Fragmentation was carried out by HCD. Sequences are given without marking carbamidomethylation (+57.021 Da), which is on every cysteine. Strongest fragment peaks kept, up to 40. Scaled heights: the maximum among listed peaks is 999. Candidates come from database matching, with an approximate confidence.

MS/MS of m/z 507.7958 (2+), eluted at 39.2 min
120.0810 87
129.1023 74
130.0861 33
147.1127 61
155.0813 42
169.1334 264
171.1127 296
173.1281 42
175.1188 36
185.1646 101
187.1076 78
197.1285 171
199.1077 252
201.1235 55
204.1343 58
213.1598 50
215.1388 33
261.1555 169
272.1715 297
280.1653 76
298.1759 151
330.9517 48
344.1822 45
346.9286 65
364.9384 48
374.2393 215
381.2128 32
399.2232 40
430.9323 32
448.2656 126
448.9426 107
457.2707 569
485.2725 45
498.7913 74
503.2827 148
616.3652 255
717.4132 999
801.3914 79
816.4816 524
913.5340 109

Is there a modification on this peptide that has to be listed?
None to report.

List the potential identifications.
TPVTLELGGK, very high, 99%

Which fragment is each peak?
y1-H2O+ = 129.10, y1-NH3+ = 130.09, y1+ = 147.11, PV-CO internal = 169.13, a2+ = 171.11, VT-CO internal = 173.13, y2-NH3+ = 187.11, PV internal = 197.13, b2+ = 199.11, VT internal = 201.12, y2+ = 204.13, TL internal = 215.14, y3+ = 261.16, b3-H2O+ = 280.17, b3+ = 298.18, TLE internal = 344.18, y4+ = 374.24, b4-H2O+ = 381.21, b4+ = 399.22, y9-H2O++ = 448.27, y9++ = 457.27, y5-H2O+ = 485.27, precursor-H2O++ = 498.79, y5+ = 503.28, y6+ = 616.37, y7+ = 717.41, y8+ = 816.48, y9+ = 913.53

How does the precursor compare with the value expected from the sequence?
+1.3 ppm, based on a calculated m/z of 507.7951.

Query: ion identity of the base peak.
The signal at m/z 717.4132 is annotated y7+: the last 7 residues (TLELGGK), charge 1+.